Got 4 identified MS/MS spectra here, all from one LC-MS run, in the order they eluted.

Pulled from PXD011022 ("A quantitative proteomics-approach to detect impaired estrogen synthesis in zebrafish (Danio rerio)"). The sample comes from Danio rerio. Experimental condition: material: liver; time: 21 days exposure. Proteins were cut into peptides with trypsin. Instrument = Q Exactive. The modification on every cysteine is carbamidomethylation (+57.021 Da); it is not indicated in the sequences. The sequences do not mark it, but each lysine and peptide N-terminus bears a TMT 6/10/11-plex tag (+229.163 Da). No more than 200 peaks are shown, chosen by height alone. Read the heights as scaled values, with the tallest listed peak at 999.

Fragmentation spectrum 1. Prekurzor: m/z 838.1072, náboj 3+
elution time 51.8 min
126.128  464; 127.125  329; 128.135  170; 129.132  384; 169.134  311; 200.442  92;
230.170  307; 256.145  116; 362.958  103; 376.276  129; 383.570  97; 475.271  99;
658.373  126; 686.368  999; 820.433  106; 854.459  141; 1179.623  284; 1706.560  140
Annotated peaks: [(376.28, "y1+"), (820.43, "y5+"), (1179.62, "y8+"), (475.27, "b3+"), (686.37, "b5+"), (854.46, "b7+"), (658.37, "a5+"), (230.17, "intact tag"), (126.13, "reporter"), (127.13, "reporter"), (128.14, "reporter"), (129.13, "reporter")]
Likeliest peptide: TGSPNPAPVPWPVYDQSNK (fairly high, 90%)

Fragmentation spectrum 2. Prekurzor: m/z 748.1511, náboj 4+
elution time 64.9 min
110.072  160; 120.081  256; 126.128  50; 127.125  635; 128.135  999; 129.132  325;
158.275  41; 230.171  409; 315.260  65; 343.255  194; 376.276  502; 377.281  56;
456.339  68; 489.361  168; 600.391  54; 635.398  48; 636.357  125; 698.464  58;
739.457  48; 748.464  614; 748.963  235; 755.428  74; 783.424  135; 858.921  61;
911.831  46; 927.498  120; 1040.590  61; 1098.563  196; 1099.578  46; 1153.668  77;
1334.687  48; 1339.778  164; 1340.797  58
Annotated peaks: [(376.28, "y1+"), (489.36, "y2+"), (636.36, "b4+"), (783.42, "b5+"), (1098.56, "b8+"), (1334.69, "b10+"), (858.92, "b13++"), (600.39, "y3-NH3+"), (755.43, "a5+"), (110.07, "immonium H"), (120.08, "immonium F"), (230.17, "intact tag"), (126.13, "reporter"), (127.13, "reporter"), (128.14, "reporter"), (129.13, "reporter"), (377.28, "y1+ iso1")]
Likeliest peptide: TFTGFISDVHMHNQVLTTNQIK (fairly high, 90%)

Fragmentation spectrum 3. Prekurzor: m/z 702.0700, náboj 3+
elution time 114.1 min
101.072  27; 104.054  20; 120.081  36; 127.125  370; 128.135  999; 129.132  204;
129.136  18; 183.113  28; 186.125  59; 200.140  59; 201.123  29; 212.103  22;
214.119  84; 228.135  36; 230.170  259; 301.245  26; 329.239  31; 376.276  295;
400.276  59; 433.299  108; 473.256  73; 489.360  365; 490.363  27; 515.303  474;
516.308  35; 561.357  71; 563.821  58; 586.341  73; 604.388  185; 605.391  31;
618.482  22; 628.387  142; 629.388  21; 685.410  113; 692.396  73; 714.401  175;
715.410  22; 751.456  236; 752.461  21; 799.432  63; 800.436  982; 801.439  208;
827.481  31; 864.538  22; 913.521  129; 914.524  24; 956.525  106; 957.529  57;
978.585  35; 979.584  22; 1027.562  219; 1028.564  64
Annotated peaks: [(376.28, "y1+"), (489.36, "y2+"), (604.39, "y3+"), (751.46, "y4+"), (864.54, "y5+"), (978.59, "y6+"), (329.24, "b1+"), (400.28, "b2+"), (515.30, "b3+"), (628.39, "b4+"), (685.41, "b5+"), (800.44, "b6+"), (913.52, "b7+"), (1027.56, "b8+"), (301.25, "a1+"), (186.13, "internal NV-CO"), (200.14, "internal IN-CO"), (214.12, "internal NV"), (228.14, "internal IN"), (120.08, "immonium F"), (230.17, "intact tag"), (127.13, "reporter"), (128.14, "reporter"), (129.13, "reporter"), (129.14, "reporter"), (490.36, "y2+ iso1"), (516.31, "b3+ iso1"), (605.39, "y3+ iso1"), (629.39, "b4+ iso1"), (752.46, "y4+ iso1"), (801.44, "b6+ iso1"), (914.52, "b7+ iso1"), (979.58, "y6+ iso1"), (1028.56, "b8+ iso1")]
Likeliest peptide: VADIGDINVNLFDLK (high, 99%)

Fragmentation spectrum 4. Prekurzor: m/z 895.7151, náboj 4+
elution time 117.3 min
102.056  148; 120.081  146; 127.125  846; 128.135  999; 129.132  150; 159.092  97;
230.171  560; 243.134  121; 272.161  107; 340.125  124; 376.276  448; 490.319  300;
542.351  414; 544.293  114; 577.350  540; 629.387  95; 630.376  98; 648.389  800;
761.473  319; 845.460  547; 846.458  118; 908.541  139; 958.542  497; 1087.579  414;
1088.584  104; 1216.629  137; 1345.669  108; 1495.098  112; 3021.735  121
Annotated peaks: [(376.28, "y1+"), (490.32, "y2+"), (577.35, "y3+"), (648.39, "y4+"), (761.47, "y5+"), (908.54, "y6+"), (542.35, "b3+"), (629.39, "b4+"), (845.46, "b6+"), (958.54, "b7+"), (1087.58, "b8+"), (1216.63, "b9+"), (1345.67, "b10+"), (630.38, "y4-H2O+"), (243.13, "internal EL"), (272.16, "internal TGL"), (102.06, "immonium E"), (120.08, "immonium F"), (159.09, "immonium W"), (230.17, "intact tag"), (127.13, "reporter"), (128.14, "reporter"), (129.13, "reporter"), (846.46, "b6+ iso1"), (1088.58, "b8+ iso1")]
Likeliest peptide: NVVSSELEEETGLETGWIQNGGLFIASNK (fairly high, 90%)